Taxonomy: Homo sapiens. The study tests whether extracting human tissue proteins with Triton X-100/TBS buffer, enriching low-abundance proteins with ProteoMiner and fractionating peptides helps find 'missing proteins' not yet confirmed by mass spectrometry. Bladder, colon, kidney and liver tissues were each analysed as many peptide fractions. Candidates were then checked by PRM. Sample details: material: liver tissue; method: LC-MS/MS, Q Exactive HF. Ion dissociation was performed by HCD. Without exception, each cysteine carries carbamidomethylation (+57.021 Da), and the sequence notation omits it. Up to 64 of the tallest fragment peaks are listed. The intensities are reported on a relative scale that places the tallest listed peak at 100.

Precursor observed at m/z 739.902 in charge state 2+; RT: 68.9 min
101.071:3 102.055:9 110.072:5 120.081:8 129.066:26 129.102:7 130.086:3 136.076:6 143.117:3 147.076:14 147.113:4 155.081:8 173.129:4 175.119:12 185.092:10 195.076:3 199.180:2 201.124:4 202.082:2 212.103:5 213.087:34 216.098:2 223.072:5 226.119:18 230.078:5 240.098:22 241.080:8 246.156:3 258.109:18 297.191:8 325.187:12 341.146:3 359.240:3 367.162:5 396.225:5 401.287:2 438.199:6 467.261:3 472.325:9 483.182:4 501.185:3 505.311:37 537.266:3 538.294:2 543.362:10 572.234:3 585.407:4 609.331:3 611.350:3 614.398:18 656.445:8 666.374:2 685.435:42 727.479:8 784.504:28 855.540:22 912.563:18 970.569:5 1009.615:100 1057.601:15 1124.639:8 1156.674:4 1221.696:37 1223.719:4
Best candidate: EQPDPGAVAAAAILR - high
Formula: C64H107N19O21; Intensity explained: 77%; Protein: Triokinase/FMN cyclase (TKFC, Q3LXA3); Taxon: Homo sapiens; Observed mass: 1477.789 Da; Order taken from the database: E1-Q2
Fragment ions:
* 1009.615 = y11
* 685.435 = y7
* 505.311 = y11^2+
* 1221.696 = y13
* 213.087 = internal PD
* 784.504 = y8
* 129.066 = internal GA
* 240.098 = b2-18
* 855.540 = y9
* 226.119 = internal QP
* 258.109 = b2
* 614.398 = y6
* 912.563 = y10
* 175.119 = y1
* 325.187 = internal PGAV
* 185.092 = internal PD-28
* 543.362 = y5
* 102.055 = a1
* 472.325 = y4
* 155.081 = internal PG
* 1124.639 = y12
* 241.080 = b2-17
* 438.199 = internal QPDP
* 367.162 = internal PDPG
* 396.225 = internal PGAVA
* 101.071 = immonium Q
* 537.266 = internal PDPGAV
* 341.146 = internal QPD
* 467.261 = internal PGAVAA
* 611.350 = y13^2+
* 666.374 = y14-18^2+
* 401.287 = y3